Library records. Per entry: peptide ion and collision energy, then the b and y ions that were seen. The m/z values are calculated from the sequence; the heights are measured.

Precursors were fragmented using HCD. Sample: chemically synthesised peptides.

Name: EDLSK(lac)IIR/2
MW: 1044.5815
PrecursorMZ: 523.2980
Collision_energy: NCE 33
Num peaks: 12
175.119 34 y_1
245.077 20 b_2
288.203 32 y_2
301.205 4 y_4++
344.721 8 y_5++
358.161 2 b_3
401.263 2 y_6++
401.287 53 y_3
601.403 43 y_4
688.435 100 y_5
801.519 34 y_6
916.546 11 y_7

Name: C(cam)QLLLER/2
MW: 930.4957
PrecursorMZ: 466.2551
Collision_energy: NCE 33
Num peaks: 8
175.119 59 y_1
289.096 38 b_2
304.162 16 y_2
402.181 16 b_3
417.246 49 y_3
530.330 69 y_4
643.414 100 y_5
771.472 13 y_6

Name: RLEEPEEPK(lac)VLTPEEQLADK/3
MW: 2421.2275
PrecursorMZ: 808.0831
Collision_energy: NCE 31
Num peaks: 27
147.113 29 y_1
333.177 20 y_3
352.185 5 y_6++
399.235 37 b_3
446.261 29 y_4
465.232 32 y_8++
515.756 19 y_9++
528.278 55 b_4
572.298 100 y_10++
574.320 13 y_5
590.796 8 b_9++
640.330 21 b_10++
696.872 4 b_11++
703.362 30 y_6
747.396 9 b_12++
754.373 28 b_6
770.417 10 y_13++
883.416 86 b_7
929.457 52 y_8
1012.507 1 y_17++
1030.505 27 y_9
1143.589 52 y_10
1180.584 32 b_9
1242.658 4 y_11
1279.653 13 b_10
1392.737 5 b_11
1493.785 19 b_12

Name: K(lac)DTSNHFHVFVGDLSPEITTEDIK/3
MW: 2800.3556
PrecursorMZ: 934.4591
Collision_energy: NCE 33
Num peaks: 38
147.113 21 y_1
260.197 25 y_2
316.150 22 b_2
375.224 7 y_3
417.198 10 b_3
504.266 9 y_4
520.233 100 b_8++
523.274 17 y_9++
569.767 66 b_9++
605.314 19 y_5
643.302 57 b_10++
692.836 20 b_11++
706.362 40 y_6
721.347 6 b_12++
755.332 16 b_6
778.860 63 b_13++
819.446 25 y_7
835.402 5 b_14++
878.918 7 b_15++
902.400 23 b_7
948.488 14 y_8
991.966 4 b_17++
1039.459 42 b_8
1045.541 100 y_9
1048.508 4 b_18++
1132.573 41 y_10
1138.528 29 b_9
1245.657 14 y_11
1285.596 15 b_10
1360.684 9 y_12
1384.664 7 b_11
1417.706 31 y_13
1441.686 7 b_12
1516.774 11 y_14
1556.713 9 b_13
1663.843 5 y_15
1669.797 11 b_14
1756.829 5 b_15

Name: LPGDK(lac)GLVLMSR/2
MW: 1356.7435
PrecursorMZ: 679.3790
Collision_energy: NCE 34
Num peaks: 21
175.119 7 y_1
211.144 4 b_2
262.151 5 y_2
268.166 1 b_3
383.193 3 b_4
393.191 8 y_3
488.286 1 y_8++
506.276 13 y_4
545.800 1 y_9++
583.309 2 b_5
605.344 14 y_5
622.837 100 y_11++
640.330 5 b_6
718.428 7 y_6
753.414 1 b_7
775.449 33 y_7
852.483 3 b_8
975.566 17 y_8
1090.593 10 y_9
1147.614 42 y_10
1244.667 8 y_11